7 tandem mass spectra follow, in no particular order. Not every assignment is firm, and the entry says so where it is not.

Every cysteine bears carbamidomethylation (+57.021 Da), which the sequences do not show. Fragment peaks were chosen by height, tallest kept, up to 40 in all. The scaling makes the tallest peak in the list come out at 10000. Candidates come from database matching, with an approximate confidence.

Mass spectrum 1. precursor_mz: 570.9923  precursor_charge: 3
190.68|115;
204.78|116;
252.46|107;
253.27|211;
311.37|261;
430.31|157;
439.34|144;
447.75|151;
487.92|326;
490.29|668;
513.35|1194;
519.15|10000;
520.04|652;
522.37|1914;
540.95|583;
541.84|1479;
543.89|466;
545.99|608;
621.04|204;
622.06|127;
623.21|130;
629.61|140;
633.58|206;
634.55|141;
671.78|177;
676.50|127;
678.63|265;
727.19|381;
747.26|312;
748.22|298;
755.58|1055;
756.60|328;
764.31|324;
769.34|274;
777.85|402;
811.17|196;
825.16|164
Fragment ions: 519.15 = y(5), 490.29 = b(9)^2, 513.35 = b(15)^3, 522.37 = y(15)-H2O^3 or y(15)-NH3^3, 520.04 = y(5) M+1
Sequences that fit:
- EQAVQVPVKGRGLSSR, weak

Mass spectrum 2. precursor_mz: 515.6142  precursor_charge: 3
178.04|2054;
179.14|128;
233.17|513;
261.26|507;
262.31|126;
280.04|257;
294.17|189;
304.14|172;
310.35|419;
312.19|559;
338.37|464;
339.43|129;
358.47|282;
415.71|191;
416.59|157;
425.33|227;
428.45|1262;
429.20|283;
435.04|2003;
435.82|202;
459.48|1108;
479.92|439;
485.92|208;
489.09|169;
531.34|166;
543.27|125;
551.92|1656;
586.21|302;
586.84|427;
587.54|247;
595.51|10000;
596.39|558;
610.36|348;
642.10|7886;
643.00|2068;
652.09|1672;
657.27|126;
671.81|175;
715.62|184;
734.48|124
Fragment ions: 586.84 = b(10)^2
Sequences that fit:
- DSVREQDQTLLLK, strong
PTMs: none
From protein: CLIP-associating protein 1 (CLASP1, Q7Z460)

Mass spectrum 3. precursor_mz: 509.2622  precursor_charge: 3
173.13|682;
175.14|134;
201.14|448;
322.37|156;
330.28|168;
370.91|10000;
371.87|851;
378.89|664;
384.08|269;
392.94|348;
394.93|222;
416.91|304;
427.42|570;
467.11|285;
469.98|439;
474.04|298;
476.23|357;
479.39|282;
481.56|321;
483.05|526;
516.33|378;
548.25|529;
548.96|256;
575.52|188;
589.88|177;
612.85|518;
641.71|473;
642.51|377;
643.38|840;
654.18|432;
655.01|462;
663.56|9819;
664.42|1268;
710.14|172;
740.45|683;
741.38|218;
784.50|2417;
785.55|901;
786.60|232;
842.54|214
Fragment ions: 175.14 = y(1), 663.56 = y(11)^2, 201.14 = b(2), 370.91 = b(7)^2, 173.13 = a(2)
Sequences that fit:
- EAAPNEELVQRNR, strong
PTMs: none
From protein: tRNA-splicing endonuclease subunit Sen2 (TSEN2, Q8NCE0)

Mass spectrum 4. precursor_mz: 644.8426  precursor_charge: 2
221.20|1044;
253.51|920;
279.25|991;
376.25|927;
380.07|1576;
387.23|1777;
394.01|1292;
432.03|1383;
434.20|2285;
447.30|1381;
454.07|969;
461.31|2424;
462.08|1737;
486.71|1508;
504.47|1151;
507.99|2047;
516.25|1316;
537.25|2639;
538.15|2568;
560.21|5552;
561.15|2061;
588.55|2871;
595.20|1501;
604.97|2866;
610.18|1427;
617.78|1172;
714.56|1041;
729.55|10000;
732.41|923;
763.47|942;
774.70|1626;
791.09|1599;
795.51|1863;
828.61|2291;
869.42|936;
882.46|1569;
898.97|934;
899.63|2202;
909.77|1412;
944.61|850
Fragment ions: -
Sequences that fit: unidentified

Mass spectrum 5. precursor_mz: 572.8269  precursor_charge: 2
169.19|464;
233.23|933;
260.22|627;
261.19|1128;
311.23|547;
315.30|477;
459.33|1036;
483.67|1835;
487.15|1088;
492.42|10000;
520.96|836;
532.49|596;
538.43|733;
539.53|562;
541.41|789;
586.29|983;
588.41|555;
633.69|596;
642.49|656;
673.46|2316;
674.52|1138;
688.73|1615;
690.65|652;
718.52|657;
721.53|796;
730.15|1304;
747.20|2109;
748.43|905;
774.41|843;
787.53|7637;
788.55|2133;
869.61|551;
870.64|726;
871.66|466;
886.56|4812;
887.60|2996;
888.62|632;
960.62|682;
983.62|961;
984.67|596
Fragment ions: -
Sequences that fit: unidentified

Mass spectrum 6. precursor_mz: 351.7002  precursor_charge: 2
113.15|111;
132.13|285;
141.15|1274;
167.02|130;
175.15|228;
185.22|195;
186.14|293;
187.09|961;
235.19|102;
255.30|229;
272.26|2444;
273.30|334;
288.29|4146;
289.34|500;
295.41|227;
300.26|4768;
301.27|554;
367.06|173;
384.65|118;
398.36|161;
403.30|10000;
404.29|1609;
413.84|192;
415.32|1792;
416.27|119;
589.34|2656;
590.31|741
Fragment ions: -
Sequences that fit: no reliable match

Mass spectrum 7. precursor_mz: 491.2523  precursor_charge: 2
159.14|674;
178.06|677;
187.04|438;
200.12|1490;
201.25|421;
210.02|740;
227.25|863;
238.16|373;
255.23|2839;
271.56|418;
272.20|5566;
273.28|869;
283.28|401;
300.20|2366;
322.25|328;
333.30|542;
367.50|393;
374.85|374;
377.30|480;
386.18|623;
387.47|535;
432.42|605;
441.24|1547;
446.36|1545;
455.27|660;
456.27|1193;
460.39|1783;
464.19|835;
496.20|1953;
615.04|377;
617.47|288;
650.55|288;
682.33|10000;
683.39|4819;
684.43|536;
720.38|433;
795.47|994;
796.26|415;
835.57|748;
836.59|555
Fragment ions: -
Sequences that fit: not identified

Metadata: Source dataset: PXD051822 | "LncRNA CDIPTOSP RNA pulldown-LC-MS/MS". Source organism: Homo sapiens. Digested with trypsin. The measurements were made on LTQ Orbitrap Velos. Low-resolution MS/MS; allow 0.5 m/z on fragment masses.